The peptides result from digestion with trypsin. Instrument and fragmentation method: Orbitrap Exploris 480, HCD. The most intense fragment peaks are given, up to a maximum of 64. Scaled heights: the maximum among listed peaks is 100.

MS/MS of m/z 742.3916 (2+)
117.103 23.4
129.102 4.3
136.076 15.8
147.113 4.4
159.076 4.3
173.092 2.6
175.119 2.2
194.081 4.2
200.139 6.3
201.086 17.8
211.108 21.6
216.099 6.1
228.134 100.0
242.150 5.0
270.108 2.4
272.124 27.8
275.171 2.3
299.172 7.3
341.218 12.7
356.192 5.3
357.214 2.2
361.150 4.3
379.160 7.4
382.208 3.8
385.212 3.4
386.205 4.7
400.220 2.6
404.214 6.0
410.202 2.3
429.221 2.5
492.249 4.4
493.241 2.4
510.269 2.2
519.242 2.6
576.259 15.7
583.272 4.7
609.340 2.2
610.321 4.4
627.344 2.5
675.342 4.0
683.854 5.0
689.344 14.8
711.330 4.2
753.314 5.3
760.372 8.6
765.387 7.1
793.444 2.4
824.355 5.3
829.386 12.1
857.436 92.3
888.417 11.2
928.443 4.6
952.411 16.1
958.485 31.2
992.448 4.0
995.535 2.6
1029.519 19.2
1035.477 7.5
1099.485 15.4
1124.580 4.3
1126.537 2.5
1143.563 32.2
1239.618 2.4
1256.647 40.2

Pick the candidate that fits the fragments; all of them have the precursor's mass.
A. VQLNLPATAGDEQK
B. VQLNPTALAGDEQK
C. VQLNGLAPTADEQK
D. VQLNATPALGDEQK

D, namely VQLNATPALGDEQK.

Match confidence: 99%
Peak labels: y1-H2O at 129.102, y1 at 147.113, int. AT at 173.092, a2 at 200.139, b2-NH3 at 211.108, b2 at 228.134, int. QL at 242.150, y2 at 275.171, int. LNA at 299.172, b3 at 341.218, int. QLN at 356.192, y3-H2O at 386.205, int. LNAT at 400.220, y3 at 404.214, y8++ at 429.221, y4 at 519.242, y5 at 576.259, int. PALGDE at 583.272, b6-H2O at 609.340, b6-NH3 at 610.321, b6 at 627.344, y13-H2O++ at 683.854, y6 at 689.344, y8 at 857.436, y9 at 958.485, y10 at 1029.519, y11-NH3 at 1126.537, y11 at 1143.563, y12-NH3 at 1239.618, y12 at 1256.647
Likely also present: AEALFGAASNM(ox)TER, 2+, precursor 742.35. Ions: y1 at 175.119, b2 at 201.086, b3 at 272.124, y6 at 753.314, y7 at 824.355, y9 at 952.411, y10 at 1099.485